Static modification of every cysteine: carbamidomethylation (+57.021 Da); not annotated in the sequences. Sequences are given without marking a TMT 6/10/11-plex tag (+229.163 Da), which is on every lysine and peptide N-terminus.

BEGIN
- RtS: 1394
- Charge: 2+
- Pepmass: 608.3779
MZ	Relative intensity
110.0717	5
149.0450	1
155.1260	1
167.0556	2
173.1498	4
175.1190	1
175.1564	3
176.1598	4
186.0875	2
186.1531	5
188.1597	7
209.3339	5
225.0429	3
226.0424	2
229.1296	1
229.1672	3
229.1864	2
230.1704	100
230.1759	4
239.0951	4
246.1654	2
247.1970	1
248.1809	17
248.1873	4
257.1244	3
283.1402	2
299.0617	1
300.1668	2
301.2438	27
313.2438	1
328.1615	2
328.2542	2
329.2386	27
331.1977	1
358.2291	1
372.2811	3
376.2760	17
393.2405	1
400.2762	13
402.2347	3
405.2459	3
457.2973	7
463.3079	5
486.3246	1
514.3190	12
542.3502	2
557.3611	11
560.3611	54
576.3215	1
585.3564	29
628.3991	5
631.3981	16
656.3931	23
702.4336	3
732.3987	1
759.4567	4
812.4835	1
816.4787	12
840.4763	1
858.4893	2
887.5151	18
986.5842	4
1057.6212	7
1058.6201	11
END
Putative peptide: VAGGAAPSK (0.90)
Modified residues: only the fixed ones; Molecular formula: C48[13C]8H96N12[15N]2O15; Monoisotopic mass: 1214.7389 Da; Matched intensity: 76%; Precursor neutral mass: 1214.741 Da
Peak assignments: 186.0875 -> AGG internal | 230.1704 -> intact tag | 257.1244 -> AGGA internal | 301.2438 -> a1 | 329.2386 -> b1 | 372.2811 -> a2 | 376.2760 -> y1 | 400.2762 -> b2 | 457.2973 -> b3 | 463.3079 -> y2 | 486.3246 -> a4 | 514.3190 -> b4 | 542.3502 -> y3-H2O | 557.3611 -> a5 | 560.3611 -> y3 | 585.3564 -> b5 | 628.3991 -> a6 | 631.3981 -> y4 | 656.3931 -> b6 | 702.4336 -> y5 | 759.4567 -> y6 | 812.4835 -> a8 | 816.4787 -> y7 | 840.4763 -> b8 | 887.5151 -> y8

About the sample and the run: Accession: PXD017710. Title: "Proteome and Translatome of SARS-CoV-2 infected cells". Species of origin: Homo sapiens. The sample: run type: fraction series; material: cells; fraction: 6. Enzymatic digestion was performed using trypsin. Spectra were recorded on Q Exactive HF using HCD fragmentation.